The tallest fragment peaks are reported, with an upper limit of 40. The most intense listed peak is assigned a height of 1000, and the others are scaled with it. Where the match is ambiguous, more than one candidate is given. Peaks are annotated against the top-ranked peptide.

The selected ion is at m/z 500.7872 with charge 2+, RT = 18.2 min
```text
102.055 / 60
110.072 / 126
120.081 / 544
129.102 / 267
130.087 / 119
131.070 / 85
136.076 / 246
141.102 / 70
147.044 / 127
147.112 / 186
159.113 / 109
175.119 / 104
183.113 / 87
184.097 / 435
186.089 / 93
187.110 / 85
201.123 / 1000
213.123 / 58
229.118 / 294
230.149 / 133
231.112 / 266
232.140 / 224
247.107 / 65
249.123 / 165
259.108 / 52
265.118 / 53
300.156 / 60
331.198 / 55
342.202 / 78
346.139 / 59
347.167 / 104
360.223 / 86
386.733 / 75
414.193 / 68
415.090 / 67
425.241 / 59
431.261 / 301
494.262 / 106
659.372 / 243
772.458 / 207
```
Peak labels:
147.11  y1+ +K
360.22  y3+ +NV
431.26  y4+ +A
659.37  y5+ +K(succ)
772.46  y6+ +L
386.73  y6++
229.12  b2+ +DL
342.20  b3+ +L
129.10  y1-H2O+
130.09  y1-NH3+
201.12  a2+
Peptide candidates:
#1 DLLK(succ)ANVK - confident, 99%
Elemental formula: C44H77N11O15
Theoretical neutral mass: 999.5601 Da
Explained intensity: 43%
Observed mass: 999.560 Da

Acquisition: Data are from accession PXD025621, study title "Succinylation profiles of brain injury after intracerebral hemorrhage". organism=Mus musculus. The sample: strain: C57BL/6; material: brain tissue; treatment: sham (saline injection); time: 3 days after surgery; extract: succinyllysine-enriched peptides. Digestion was done with trypsin. Which instrument and fragmentation? Q Exactive HF and HCD.